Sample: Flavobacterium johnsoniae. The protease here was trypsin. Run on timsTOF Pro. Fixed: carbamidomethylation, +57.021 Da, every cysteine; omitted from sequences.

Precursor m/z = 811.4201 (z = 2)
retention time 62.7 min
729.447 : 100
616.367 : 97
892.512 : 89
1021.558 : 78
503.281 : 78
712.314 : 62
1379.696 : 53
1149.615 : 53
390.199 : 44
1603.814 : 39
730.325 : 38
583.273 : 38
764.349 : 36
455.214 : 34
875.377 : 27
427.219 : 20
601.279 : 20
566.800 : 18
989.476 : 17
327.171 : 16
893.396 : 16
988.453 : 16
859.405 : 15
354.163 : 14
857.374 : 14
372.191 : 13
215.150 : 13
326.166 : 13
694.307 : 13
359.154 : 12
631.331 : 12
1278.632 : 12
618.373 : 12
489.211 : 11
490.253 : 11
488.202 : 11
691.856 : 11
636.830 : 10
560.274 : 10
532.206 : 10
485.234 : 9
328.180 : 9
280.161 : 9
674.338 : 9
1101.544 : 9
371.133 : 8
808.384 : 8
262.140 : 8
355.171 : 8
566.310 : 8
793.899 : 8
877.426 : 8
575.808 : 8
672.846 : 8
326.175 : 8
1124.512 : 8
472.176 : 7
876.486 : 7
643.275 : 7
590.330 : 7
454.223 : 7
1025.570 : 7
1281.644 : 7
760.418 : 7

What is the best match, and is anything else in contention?
ELTEQEYLLLQDK 0.99

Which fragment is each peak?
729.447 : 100 [y6]
616.367 : 97 [y5]
892.512 : 89 [y7]
1021.558 : 78 [y8]
503.281 : 78 [y4]
712.314 : 62 [b6-H2O]
1379.696 : 53 [y11]
1149.615 : 53 [y9]
390.199 : 44 [y3]
1603.814 : 39 [?]
730.325 : 38 [b6]
583.273 : 38 [b5-H2O]
764.349 : 36 [?]
455.214 : 34 [b4-H2O]
875.377 : 27 [b7-H2O]
427.219 : 20 [?]
601.279 : 20 [b5]
566.800 : 18 [y9-NH3++]
989.476 : 17 [?]
327.171 : 16 [?]
893.396 : 16 [b7]
988.453 : 16 [b8-H2O]
859.405 : 15 [?]
354.163 : 14 [?]
857.374 : 14 [?]
372.191 : 13 [y3-H2O]
215.150 : 13 [?]
326.166 : 13 [?]
694.307 : 13 [?]
359.154 : 12 [TEQ internal]
631.331 : 12 [?]
1278.632 : 12 [?]
618.373 : 12 [?]
489.211 : 11 [?]
490.253 : 11 [?]
488.202 : 11 [TEQE internal]
691.856 : 11 [?]
636.830 : 10 [?]
560.274 : 10 [?]
532.206 : 10 [?]
485.234 : 9 [?]
328.180 : 9 [?]
280.161 : 9 [?]
674.338 : 9 [?]
1101.544 : 9 [b9-H2O]
371.133 : 8 [?]
808.384 : 8 [?]
262.140 : 8 [y2]
355.171 : 8 [?]
566.310 : 8 [y9-H2O++]
793.899 : 8 [?]
877.426 : 8 [?]
575.808 : 8 [?]
672.846 : 8 [?]
326.175 : 8 [b3-H2O]
1124.512 : 8 [?]
472.176 : 7 [?]
876.486 : 7 [?]
643.275 : 7 [?]
590.330 : 7 [?]
454.223 : 7 [?]
1025.570 : 7 [?]
1281.644 : 7 [?]
760.418 : 7 [?]

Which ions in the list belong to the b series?
b5, b6 and b7.

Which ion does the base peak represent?
m/z: 729.447 | Ion: y6 | Description: the last 6 residues (LLLQDK), charge 1+

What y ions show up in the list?
y2, y3, y4, y5, y6, y7, y8, y9 and y11.